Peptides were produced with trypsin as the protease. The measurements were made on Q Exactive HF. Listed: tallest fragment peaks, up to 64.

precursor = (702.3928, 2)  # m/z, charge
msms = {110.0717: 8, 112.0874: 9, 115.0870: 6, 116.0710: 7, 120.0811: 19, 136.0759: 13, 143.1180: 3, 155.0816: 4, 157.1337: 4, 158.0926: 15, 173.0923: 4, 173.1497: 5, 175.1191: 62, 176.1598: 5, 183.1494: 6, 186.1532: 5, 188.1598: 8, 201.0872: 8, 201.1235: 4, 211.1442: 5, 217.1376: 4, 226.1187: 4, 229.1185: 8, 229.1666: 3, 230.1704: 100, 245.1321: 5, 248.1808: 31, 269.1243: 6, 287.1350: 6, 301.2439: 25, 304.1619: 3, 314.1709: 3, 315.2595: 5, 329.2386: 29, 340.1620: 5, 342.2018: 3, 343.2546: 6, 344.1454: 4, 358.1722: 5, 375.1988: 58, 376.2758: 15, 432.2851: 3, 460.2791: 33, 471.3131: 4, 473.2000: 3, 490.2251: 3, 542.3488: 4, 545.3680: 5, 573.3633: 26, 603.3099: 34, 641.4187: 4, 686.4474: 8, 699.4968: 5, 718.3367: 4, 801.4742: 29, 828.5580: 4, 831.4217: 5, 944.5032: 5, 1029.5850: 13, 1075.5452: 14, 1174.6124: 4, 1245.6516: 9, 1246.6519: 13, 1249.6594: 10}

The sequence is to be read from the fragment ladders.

A neutral mass of 1402.771 Da follows from the precursor at m/z 702.3928 with charge 2+.

y-ion ladder, read starting at the C-terminus, from H2O plus a proton (19.018):
y1 175.1191: +156.1013 = R
y2 304.1619: +129.0428 = E
y3 375.1988: +71.0369 = A
y4 490.2251: +115.0263 = D
y5 603.3099: +113.0848 = L/I
y6 718.3367: +115.0268 = D
y7 831.4217: +113.0850 = L/I
y8 944.5032: +113.0815 = L/I
y9 1075.5452: +131.0420 = M
MH+ minus the last y ion: 328.23 = V with the terminal +229.16

b-ion series, N-terminus onward, starting at 1.007 (a proton):
b1 329.2386: +328.2313 = V with the terminal +229.16
b2 460.2791: +131.0405 = M
b3 573.3633: +113.0842 = L/I
b4 686.4474: +113.0841 = L/I
b5 801.4742: +115.0268 = D
b7 1029.5850: +228.1108 = a gap consistent with D + L/I, or E + V, or M + P
From the last b ion up to MH+ less water: 356.18 = a gap of unknown composition

This spectrum was matched to [TMT6plex]-VMIIDLDAER, which has a computed mass of 1402.769 Da. The mass differences alone cannot distinguish L from I.

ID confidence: very high, 99%
Peak assignments:
immonium R-NH3 112.0874
y1-NH3 158.0926
internal AE-CO 173.0923
y1 175.1191
internal AE 201.0872
internal ID-CO 201.1235
internal MI-CO 217.1376
internal ID 229.1185
cleaved tag 230.1704
internal MI 245.1321
y2-NH3 287.1350
a1 301.2439
y2 304.1619
b1 329.2386
internal IID 342.2018
internal DLD 344.1454
y3-NH3 358.1722
y3 375.1988
a2 432.2851
b2 460.2791
y4-NH3 473.2000
y4 490.2251
a3 545.3680
b3 573.3633
y5 603.3099
b4 686.4474
y6 718.3367
b5 801.4742
y7 831.4217
y8 944.5032
b7 1029.5850
y9 1075.5452